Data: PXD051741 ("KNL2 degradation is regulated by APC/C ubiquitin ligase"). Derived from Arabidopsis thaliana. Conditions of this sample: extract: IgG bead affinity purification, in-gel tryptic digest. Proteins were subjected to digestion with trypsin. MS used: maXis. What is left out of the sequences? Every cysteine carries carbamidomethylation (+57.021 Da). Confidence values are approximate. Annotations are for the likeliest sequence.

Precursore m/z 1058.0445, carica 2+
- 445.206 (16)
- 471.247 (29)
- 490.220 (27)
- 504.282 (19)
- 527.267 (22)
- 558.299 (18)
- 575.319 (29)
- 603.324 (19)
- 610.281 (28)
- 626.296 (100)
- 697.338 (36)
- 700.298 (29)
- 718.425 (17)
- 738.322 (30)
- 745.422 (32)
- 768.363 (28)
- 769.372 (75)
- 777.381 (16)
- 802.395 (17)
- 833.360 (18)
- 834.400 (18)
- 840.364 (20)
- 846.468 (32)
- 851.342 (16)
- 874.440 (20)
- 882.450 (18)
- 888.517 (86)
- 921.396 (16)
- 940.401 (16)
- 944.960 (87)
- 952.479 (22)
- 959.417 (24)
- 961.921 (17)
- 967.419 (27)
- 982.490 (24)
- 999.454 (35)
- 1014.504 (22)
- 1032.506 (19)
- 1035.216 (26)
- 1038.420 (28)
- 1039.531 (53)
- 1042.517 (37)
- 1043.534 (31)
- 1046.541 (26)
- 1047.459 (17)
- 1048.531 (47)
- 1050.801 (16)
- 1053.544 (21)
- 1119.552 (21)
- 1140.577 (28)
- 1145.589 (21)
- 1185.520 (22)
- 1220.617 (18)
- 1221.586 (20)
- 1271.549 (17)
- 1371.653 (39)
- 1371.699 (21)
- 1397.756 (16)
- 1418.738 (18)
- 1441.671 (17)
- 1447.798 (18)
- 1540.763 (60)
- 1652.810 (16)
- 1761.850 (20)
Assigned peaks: 626.30 = y5 | 697.34 = y6 +A | 768.36 = y7 +A | 952.48 = y9 +AI | 1053.54 = y10 +T | 527.27 = y10^2+ | 1140.58 = y11 +S | 1540.76 = y15 | 944.96 = y18^2+ +QGY | 575.32 = b5 | 745.42 = b7 +GL | 846.47 = b8 +T | 1418.74 = b14 | 558.30 = b5-NH3 | 1145.59 = b11-H2O
Putative peptide: ILQGYGLTESTAIAASMFNK
ID confidence: very high
Mods: none
Elemental formula: C94H151N23O30S
Monoisotopic mass: 2114.0718 Da
Mass error: +1.3 ppm
Intensity explained: 31%
Measured neutral mass: 2114.074 Da
Residues the ladder does not order: Q3-Y5, G6-L7, A12-I13, S16-K20